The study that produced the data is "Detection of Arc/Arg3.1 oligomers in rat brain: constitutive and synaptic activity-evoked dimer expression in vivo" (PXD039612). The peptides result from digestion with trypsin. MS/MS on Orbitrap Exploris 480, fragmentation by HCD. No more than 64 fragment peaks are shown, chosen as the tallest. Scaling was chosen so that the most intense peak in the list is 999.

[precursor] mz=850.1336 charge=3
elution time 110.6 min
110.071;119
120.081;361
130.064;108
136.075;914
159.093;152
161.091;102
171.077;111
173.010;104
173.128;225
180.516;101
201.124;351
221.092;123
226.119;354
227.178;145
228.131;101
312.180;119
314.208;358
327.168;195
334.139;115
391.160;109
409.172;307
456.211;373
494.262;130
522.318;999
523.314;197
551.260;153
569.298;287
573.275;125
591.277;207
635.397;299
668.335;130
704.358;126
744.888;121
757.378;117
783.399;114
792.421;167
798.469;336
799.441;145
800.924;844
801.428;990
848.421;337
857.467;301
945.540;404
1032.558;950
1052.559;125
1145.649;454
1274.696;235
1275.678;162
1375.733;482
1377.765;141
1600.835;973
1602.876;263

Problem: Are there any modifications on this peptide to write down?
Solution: Modifications to report: none.

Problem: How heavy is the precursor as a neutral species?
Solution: Result 2547.379 Da; calc: (m/z − 1.00728) × 3.

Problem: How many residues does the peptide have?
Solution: Number of residues: 22.

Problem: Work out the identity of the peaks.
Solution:
- 312.180: y2 +HR
- 522.318: y4 +PL
- 635.397: y5 +L
- 798.469: y6 +Y
- 945.540: y7 +F
- 1032.558: y8 +S
- 1145.649: y9 +L
- 1375.733: y11 +TE
- 1600.835: y13 +PQ
- 800.924: y13++
- 857.467: y14++ +L
- 409.172: b4
- 1274.696: b12
- 792.421: y13-NH3++
- 171.077: b2-H2O
- 334.139: b3-H2O
- 391.160: b4-H2O
- 591.277: b6-H2O
- 704.358: b7-H2O
- 161.091: a2
- 173.128: int LS-CO
- 201.124: int LS
- 221.092: int YG
- 226.119: int PQ
- 314.208: int LSI
- 327.168: int PQT
- 456.211: int PQTE
- 110.071: imm. H
- 120.081: imm. F
- 136.075: imm. Y
- 801.428: y13++ isotope

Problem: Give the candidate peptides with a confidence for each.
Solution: STYGLSIILPQTELSFYLPLHR, probability 0.99

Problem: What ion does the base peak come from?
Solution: The ion observed at m/z 522.318 is y4. It represents the last 4 residues (PLHR), charge 1+.

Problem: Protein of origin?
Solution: Guanine nucleotide exchange factor C9orf72 homolog (C9orf72, Q66HC3), residues 108 to 129; it is shared, with other genes numbering 1.

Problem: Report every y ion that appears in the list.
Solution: y2, y4, y5, y6, y7, y8, y9, y11, y13 and y14.